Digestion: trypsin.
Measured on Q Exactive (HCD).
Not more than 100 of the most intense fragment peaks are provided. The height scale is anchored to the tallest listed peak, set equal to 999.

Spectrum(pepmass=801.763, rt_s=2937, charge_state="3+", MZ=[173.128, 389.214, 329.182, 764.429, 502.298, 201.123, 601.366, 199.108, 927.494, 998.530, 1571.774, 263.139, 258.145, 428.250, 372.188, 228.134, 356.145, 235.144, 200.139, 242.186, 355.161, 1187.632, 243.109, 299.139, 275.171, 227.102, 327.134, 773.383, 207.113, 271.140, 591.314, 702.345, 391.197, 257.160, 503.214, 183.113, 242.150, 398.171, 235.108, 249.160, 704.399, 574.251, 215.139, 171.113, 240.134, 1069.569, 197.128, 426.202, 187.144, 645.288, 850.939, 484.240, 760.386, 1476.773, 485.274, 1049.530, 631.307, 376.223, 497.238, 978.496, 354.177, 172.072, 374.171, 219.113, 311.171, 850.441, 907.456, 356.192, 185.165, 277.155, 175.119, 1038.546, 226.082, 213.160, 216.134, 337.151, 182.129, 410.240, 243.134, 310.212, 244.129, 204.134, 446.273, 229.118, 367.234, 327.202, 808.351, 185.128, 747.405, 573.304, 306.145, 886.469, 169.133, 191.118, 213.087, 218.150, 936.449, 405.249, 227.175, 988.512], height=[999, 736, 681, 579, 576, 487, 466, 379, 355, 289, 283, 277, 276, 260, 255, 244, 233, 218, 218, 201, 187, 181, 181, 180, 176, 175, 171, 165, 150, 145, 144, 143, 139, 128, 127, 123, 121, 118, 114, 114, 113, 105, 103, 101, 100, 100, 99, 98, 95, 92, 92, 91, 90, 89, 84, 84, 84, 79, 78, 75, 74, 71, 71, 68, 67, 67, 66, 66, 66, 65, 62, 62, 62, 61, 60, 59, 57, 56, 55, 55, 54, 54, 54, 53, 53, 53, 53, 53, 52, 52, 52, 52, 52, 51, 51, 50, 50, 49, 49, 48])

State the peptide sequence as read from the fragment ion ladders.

In neutral form, the 3+ precursor at m/z 801.763 has a mass of 2402.267 Da.

y series, read from the C-terminus, beginning at water plus a proton (19.018):
y2 275.171: +256.153 = a gap consistent with K + Q
y3 389.214: +114.043 = N
y4 502.298: +113.084 = L/I
y5 601.366: +99.068 = V
y6 764.429: +163.063 = Y
y7 927.494: +163.065 = Y
y8 998.530: +71.036 = A
y9 1069.569: +71.039 = A
y ion 1571.774: +502.205 = an unread stretch
Last y -> MH+ (whole peptide): 831.50 = an unread stretch

From a start of one proton (1.007), the b ions read from the N-terminal end:
b2 201.123: +200.116 = a gap consistent with L/I + S, or T + V
b3 329.182: +128.059 = Q
b4 428.250: +99.068 = V
b5 591.314: +163.064 = Y
b6 704.399: +113.085 = L/I
b ion 1187.632: +483.233 = an unread stretch
b ion 1476.773: +289.141 = an unread stretch

b 704.399 plus y 1571.774 differs from the neutral mass plus two protons by 128.11 = K
b 1187.632 plus y 1571.774 differs from the neutral mass plus two protons by 355.12 = an unread stretch
b 1187.632 plus y 1069.569 differs from the neutral mass plus two protons by 147.08 = F

Partial sequence: (200.116 Da)QVYLK(355.12 Da)FAAYYVLN(256.153 Da). L is written for L/I.

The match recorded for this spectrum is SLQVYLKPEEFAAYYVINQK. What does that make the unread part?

200.116: SL, 200.116 by calculation
355.12: PEE, 355.138 by calculation
256.153: QK, 256.154 by calculation
Calculated mass 2402.252 Da; observed 2402.267 Da.

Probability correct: 0.99
Identified fragments:
  173.13 a_2
  183.11 b_2-H2O
  185.17 int VI-CO
  191.12 int FA-CO
  199.11 int PE-CO
  200.14 int QV-CO
  201.12 b_2
  207.11 int AY-CO
  213.16 int VI
  219.11 int FA
  227.10 int PE
  228.13 int QV
  235.11 int AY
  235.14 int VY-CO
  242.15 int LQ
  242.19 int LK
  243.11 int NQ
  249.16 int YL-CO
  257.16 y_2-H2O
  258.15 y_2-NH3
  263.14 int VY
  275.17 y_2
  277.16 int YL
  299.14 int YY-CO
  306.15 int AAY
  311.17 b_3-H2O
  327.13 int YY
  327.20 int VIN
  329.18 b_3
  356.15 int PEE
  356.19 int INQ
  372.19 y_3-NH3
  376.22 int VYL
  389.21 y_3
  391.20 int QVY
  398.17 int AYY
  405.25 int YLK
  410.24 b_4-H2O
  426.20 int YYV
  428.25 b_4
  484.24 int KPEE
  485.27 y_4-NH3
  497.24 int AYYV
  502.30 y_4
  503.21 int PEEF
  573.30 b_5-H2O
  574.25 int PEEFA
  591.31 b_5
  601.37 y_5
  645.29 int PEEFAA
  704.40 b_6
  747.41 y_6-NH3
  764.43 y_6
  850.44 y_14 2+
  850.94 y_14 2+ isotope
  927.49 y_7
  988.51 y_16 2+
  998.53 y_8
  1069.57 y_9
  1187.63 b_10
  1476.77 b_13
  1571.77 y_13